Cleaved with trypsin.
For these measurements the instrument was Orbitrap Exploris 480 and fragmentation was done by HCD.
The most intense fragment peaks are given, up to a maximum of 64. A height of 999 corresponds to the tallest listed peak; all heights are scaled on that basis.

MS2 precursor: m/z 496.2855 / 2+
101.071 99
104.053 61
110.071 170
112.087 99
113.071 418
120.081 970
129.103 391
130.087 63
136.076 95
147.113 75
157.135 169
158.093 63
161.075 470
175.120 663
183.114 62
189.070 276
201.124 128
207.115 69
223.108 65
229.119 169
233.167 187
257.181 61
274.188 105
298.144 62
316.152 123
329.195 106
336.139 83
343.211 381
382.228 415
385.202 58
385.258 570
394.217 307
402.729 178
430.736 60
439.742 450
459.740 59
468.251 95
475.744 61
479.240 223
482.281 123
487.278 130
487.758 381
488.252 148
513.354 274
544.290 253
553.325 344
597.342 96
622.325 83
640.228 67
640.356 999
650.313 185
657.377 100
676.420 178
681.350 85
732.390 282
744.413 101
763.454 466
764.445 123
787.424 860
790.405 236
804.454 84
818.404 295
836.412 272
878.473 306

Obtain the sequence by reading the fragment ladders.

Precursor (2+) at m/z 496.2855: neutral mass 990.556 Da.

y series, C-terminal residue first, counted from water plus a proton (19.018):
y1 175.120: +156.102 = R
y3 385.258: +210.138 = a gap that may be L/I + P (this step gives no order)
y4 513.354: +128.096 = K
y5 676.420: +163.066 = Y
y6 763.454: +87.034 = S
y7 878.473: +115.019 = D
The gap from the last y ion to the whole peptide (MH+) is 113.09, which corresponds to L/I

Beginning at a proton (1.007), read the b ions from the N-terminus:
b2 229.119: +228.112 = a gap that may be D + L/I, or E + V, or M + P (this step gives no order)
b3 316.152: +87.033 = S

Sequence with mass gaps: LDSYK[210.138]R. Each L may be isoleucine.

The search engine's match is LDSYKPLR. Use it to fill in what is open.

PL weighs 210.137, for the gap of 210.138.
Its calculated mass is 990.550 Da, and the precursor gives 990.556.

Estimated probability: 99%
Peak annotations:
- 175.120: y1
- 385.258: y3
- 513.354: y4
- 257.181: y4²⁺
- 676.420: y5
- 763.454: y6
- 382.228: y6²⁺
- 878.473: y7
- 439.742: y7²⁺
- 229.119: b2
- 316.152: b3
- 158.093: y1-NH3
- 430.736: y7-H2O²⁺
- 298.144: b3-H2O
- 201.124: a2
- 487.278: precursor-H2O²⁺
- 112.087: imm(R-NH3)
- 136.076: imm(Y)